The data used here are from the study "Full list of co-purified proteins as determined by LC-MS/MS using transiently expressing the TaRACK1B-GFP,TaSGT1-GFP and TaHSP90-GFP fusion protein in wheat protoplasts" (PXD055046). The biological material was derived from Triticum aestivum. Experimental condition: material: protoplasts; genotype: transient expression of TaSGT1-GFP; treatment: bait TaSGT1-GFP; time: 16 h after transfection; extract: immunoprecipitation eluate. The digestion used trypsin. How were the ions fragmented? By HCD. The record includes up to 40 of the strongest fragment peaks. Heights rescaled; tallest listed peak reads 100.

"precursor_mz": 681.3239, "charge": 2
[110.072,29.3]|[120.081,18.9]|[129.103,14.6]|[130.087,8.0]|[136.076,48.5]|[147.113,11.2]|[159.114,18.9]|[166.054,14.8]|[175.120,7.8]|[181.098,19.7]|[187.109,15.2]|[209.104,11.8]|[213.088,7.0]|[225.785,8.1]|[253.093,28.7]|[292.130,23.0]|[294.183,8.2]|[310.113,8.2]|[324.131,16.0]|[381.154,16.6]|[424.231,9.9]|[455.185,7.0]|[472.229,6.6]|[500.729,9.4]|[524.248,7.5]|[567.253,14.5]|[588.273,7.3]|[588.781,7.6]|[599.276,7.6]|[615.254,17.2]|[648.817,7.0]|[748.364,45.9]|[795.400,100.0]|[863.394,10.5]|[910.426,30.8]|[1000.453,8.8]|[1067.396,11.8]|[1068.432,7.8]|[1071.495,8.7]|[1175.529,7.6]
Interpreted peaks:
  175.120 y1 +R
  599.276 y5
  795.400 y7 +PV
  910.426 y8 +D
  524.248 y9^2 +H
  1175.529 y11 +AG
  588.273 y11^2
  187.109 b2 +SV
  567.253 b6
  159.114 a2
  213.088 DP internal
  253.093 HD internal
  310.113 GHD internal
  381.154 AGHD internal
  110.072 immonium H
  136.076 immonium Y
Best hit: SVAGHDPVYSSSR (0.99)
Modified residues: none; Precursor mass error: -2.9 ppm; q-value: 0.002; Order taken from the database: S1-V2, A3-G4, P7-V8, Y9-S12